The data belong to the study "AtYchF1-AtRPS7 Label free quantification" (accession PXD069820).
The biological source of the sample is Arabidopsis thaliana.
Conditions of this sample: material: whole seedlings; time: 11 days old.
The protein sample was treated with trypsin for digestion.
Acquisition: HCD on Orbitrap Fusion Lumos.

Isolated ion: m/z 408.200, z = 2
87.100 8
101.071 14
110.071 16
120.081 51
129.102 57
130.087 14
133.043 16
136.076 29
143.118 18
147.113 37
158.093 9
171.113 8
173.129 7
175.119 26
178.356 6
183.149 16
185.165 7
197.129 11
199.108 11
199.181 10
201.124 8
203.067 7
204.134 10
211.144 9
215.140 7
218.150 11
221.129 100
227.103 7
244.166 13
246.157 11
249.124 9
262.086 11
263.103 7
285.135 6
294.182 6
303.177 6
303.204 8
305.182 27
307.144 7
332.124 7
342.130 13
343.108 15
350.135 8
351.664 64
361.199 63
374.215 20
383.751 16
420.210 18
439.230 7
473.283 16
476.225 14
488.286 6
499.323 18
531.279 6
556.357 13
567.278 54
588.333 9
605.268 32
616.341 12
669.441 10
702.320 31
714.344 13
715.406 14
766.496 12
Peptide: TFFDSAK
Reliability: confident
Other candidates: none
Modified residues: none; Molecular formula: C38H54N8O12; Calculated mass: 814.3861 Da; Explained intensity: 37%; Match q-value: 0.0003; Residues the ladder does not order: none
Annotation:
120.081	imm F
129.102	y1-18
130.087	y1-17
147.113	y1
201.124	y2-17
218.150	y2
221.129	a2
249.124	b2
305.182	y3
332.124	int. FDS-18
350.135	int. FDS
420.210	y4
567.278	y5
714.344	y6